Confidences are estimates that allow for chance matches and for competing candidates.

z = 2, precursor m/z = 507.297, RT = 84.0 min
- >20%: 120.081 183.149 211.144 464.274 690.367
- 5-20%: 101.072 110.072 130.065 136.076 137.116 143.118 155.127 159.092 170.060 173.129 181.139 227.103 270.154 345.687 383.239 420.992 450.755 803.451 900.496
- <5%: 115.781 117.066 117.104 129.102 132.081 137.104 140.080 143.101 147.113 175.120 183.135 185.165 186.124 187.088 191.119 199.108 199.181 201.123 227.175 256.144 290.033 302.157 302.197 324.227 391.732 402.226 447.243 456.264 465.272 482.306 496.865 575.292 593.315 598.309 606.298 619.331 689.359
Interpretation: LPLPEPWR(+6)
How sure: firm, 99%
Next best: n/a
Molecular formula: C43[13C]6H74N12O11
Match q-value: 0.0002
Protein: MYG1 exonuclease (MYG1, Q9HB07)
Residues: 317-324
Neutral mass: 1012.579 Da
Ions assigned:
181.14 → y1+
464.27 → y3+
593.32 → y4+
690.37 → y5+
345.69 → y5++
803.45 → y6+
402.23 → y6++
900.50 → y7+
450.76 → y7++
211.14 → b2+
324.23 → b3+
447.24 → y3-NH3+
183.15 → a2+
199.11 → int(PE-CO)
227.10 → int(PE)
159.09 → imm W

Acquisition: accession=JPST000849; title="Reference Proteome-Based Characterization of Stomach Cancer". Material from Homo sapiens was analysed. Sample details: strain: SNU-1; material: cells; health: stomach cancer; fraction: fraction 7. Enzymatic digestion was performed using trypsin. Fragmentation was carried out by HCD, with Q Exactive as the instrument.